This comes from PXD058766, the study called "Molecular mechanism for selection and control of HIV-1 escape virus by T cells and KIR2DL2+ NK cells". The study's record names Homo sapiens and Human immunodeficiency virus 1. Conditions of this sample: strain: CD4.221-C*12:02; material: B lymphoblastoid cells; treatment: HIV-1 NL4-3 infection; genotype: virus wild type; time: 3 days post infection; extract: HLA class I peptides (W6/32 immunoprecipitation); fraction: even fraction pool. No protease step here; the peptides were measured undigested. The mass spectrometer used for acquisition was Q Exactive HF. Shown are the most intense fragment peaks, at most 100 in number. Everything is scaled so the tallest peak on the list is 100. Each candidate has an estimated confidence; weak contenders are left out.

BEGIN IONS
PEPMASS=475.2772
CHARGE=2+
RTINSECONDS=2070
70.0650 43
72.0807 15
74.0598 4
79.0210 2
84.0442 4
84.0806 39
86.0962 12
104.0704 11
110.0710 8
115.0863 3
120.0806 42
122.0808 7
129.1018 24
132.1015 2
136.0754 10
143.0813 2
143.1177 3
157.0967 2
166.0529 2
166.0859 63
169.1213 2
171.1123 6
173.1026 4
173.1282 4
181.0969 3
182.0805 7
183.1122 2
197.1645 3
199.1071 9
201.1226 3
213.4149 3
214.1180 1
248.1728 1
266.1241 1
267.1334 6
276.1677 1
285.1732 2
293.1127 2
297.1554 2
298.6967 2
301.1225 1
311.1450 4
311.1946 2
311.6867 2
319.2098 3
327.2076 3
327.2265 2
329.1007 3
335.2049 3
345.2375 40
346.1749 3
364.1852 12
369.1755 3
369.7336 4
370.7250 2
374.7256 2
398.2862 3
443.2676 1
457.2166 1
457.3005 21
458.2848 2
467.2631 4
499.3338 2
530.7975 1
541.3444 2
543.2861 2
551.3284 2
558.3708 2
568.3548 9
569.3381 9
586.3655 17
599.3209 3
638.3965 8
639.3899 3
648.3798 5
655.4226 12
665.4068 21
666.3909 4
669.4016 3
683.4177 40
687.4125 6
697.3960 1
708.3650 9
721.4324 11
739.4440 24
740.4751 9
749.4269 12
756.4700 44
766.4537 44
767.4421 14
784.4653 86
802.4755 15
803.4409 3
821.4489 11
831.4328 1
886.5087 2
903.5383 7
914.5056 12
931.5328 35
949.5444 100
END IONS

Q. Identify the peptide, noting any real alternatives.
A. {"KIRTSPTF": 0.99}

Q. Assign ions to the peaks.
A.
166.0859 y1
267.1334 y2
364.1852 y3
708.3650 y6
821.4489 y7
398.2862 b3
499.3338 b4
586.3655 b5
683.4177 b6
784.4653 b7
346.1749 y3-H2O
803.4409 y7-H2O
568.3548 b5-H2O
569.3381 b5-NH3
285.1732 b5-NH3++
665.4068 b6-H2O
666.3909 b6-NH3
766.4537 b7-H2O
767.4421 b7-NH3
558.3708 a5
655.4226 a6
756.4700 a7
949.5444 parent
171.1123 int. PT-CO
181.0969 int. PT-H2O
199.1071 int. PT
70.0650 P immonium
74.0598 T immonium
84.0806 K-NH3 immonium
86.0962 L/I immonium
120.0806 F immonium

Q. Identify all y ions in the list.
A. y1, y2, y3, y6 and y7.